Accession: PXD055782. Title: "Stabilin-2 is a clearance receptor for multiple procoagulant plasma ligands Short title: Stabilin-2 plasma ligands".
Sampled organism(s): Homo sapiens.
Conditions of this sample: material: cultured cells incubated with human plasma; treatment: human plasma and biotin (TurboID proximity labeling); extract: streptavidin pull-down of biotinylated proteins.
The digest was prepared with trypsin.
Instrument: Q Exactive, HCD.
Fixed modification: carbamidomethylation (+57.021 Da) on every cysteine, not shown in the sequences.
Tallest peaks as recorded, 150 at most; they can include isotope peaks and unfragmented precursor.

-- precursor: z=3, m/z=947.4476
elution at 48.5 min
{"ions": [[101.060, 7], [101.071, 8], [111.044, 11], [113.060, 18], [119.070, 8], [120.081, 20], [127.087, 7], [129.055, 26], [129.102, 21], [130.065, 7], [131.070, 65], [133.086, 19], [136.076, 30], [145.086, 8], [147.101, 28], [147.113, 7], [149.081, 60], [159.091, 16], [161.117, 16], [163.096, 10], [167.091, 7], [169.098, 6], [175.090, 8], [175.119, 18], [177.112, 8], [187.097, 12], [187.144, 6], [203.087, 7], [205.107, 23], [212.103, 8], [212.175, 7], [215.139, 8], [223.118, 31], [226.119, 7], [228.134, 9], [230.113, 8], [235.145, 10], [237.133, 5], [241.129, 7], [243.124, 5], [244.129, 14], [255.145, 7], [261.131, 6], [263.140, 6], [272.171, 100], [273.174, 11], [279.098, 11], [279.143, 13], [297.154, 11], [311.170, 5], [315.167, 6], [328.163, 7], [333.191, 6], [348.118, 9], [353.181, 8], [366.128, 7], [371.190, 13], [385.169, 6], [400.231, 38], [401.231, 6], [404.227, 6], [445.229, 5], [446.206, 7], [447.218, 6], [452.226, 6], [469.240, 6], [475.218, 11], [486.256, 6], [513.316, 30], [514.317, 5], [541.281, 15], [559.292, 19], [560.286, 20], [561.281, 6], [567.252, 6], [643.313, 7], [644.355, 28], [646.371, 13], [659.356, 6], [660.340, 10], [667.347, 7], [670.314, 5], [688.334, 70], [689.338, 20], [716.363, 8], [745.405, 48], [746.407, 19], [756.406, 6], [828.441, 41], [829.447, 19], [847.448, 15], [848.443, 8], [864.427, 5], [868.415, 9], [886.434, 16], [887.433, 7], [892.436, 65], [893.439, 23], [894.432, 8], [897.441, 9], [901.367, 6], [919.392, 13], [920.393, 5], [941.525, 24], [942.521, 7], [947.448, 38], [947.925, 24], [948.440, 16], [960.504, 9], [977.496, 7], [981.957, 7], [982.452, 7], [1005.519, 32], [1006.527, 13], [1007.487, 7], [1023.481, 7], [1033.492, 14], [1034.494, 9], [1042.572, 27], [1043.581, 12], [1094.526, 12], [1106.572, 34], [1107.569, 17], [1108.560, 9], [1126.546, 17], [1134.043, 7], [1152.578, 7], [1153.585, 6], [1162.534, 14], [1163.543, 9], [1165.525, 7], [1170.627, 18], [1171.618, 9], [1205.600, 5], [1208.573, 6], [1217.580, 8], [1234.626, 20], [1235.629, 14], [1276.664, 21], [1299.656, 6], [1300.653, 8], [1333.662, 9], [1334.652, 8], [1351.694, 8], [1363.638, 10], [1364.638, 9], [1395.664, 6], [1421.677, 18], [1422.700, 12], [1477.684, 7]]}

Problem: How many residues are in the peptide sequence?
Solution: It has 24 residues.

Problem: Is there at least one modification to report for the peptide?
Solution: Yes, record oxidation on M18.

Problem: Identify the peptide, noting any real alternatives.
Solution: AMDKLEPTFESNNEQTIM(ox)TMLQPR
Estimated probability: 99%
Close rivals: none close

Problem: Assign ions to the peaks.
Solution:
101.071,immonium Q
120.081,immonium F
175.090,a2
175.119,y1
203.087,b2
255.145,y2-NH3
272.171,y2
273.174,y2 isotope
400.231,y3
401.231,y3 isotope
446.206,b4
475.218,int. EPTF
486.256,int. DKLE
513.316,y4
514.317,y4 isotope
541.281,b5-H2O
559.292,b5
644.355,y5
660.340,a6
670.314,b6-H2O
688.334,b6
689.338,b6 isotope
745.405,y6
746.407,y6 isotope
828.441,y7-CH4SO
829.447,y7-CH4SO isotope
868.415,b8-H2O
886.434,b8
887.433,b8 isotope
892.436,y7
893.439,y7 isotope
941.525,y8-CH4SO
942.521,y8-CH4SO isotope
947.448,prec+++
1005.519,y8
1006.527,y8 isotope
1033.492,b9
1034.494,b9 isotope
1042.572,y9-CH4SO
1043.581,y9-CH4SO isotope
1106.572,y9
1107.569,y9 isotope
1162.534,b10
1163.543,b10 isotope
1170.627,y10-CH4SO
1234.626,y10
1235.629,y10 isotope
1363.638,b12
1364.638,b12 isotope
1477.684,b13

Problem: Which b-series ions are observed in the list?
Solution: b2, b4, b5, b6, b8, b9, b10, b12 and b13.

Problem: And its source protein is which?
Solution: Stabilin-2 (STAB2, Q8WWQ8), residues 504 to 527.